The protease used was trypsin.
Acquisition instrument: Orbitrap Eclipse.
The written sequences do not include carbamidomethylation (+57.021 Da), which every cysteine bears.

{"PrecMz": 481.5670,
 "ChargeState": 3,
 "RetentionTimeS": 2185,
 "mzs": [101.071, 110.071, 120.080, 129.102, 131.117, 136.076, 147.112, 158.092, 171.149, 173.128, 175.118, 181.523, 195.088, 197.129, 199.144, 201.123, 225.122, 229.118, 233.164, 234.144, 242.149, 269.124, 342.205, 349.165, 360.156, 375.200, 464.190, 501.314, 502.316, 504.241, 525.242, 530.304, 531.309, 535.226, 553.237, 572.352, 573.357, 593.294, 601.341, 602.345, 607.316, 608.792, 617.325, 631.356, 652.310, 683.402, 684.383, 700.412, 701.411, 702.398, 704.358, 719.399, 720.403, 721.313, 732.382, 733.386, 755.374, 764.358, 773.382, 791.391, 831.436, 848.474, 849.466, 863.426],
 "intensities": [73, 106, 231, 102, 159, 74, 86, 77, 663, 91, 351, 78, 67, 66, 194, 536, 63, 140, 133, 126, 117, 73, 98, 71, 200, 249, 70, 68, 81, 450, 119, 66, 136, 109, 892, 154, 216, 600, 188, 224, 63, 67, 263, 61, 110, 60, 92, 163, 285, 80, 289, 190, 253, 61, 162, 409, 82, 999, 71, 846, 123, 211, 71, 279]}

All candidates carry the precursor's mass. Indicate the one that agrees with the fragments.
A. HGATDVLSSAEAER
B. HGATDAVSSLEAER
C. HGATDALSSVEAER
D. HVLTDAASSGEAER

Chosen: B (HGATDAVSSLEAER).

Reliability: very strong, 99%
Explained peaks:
ion	m/z
H immonium	110.07
y1-NH3	158.09
y1	175.12
b2	195.09
b4-H2O	349.17
y3	375.20
b5-H2O	464.19
y4	504.24
a6	525.24
b6-H2O	535.23
b6	553.24
y5	617.33
b7	652.31
y6	704.36
y7-H2O	773.38
y7	791.39